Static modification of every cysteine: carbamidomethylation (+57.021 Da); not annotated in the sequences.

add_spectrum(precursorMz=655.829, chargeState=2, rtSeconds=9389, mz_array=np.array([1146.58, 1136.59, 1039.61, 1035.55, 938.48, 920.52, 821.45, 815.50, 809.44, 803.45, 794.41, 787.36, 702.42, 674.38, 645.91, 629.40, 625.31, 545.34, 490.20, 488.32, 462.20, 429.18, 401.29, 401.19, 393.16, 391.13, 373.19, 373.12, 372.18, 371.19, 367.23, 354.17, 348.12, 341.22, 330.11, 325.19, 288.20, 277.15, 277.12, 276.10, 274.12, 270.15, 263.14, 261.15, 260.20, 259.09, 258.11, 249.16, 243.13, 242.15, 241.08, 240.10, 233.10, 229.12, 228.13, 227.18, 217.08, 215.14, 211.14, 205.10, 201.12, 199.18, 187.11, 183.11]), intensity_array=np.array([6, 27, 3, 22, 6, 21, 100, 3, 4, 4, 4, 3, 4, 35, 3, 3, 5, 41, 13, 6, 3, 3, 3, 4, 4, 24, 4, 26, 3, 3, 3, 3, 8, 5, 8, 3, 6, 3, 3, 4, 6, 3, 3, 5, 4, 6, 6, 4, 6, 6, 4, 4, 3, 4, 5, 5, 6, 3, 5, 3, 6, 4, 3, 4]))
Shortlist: {"[+43.0058]-MTDVFEGSIIR": 0.99}
Modifications: carbamylation on the N-terminus
Molecular formula: C56H91N15O19S
Theoretical neutral mass: 1309.6336 Da
Source protein: Exosome RNA helicase MTR4 (MTREX, P42285)
Protein positions: 985-995
Organism: Homo sapiens
Observed mass: 1309.643 Da
Order not shown by the fragments: I10-R11
Explained peaks:
288.20: y2
401.29: y3
488.32: y4
545.34: y5
674.38: y6
821.45: y7
920.52: y8
1035.55: y9
1136.59: y10
276.10: b2
391.13: b3
490.20: b4
373.12: b3-H2O
462.20: a4
183.11: internal SI-H2O
199.18: internal II-CO
201.12: internal SI
217.08: internal TD
227.18: internal II
277.12: internal FE

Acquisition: The specimen is from Homo sapiens. Recorded for this sample: run type: fraction series; material: cell lysate tryptic digest; method: 2D SCX-RP UHPLC-MS/MS, long gradients; fraction: SCX flow-through. The protein sample was treated with trypsin for digestion. The fragments were produced by HCD.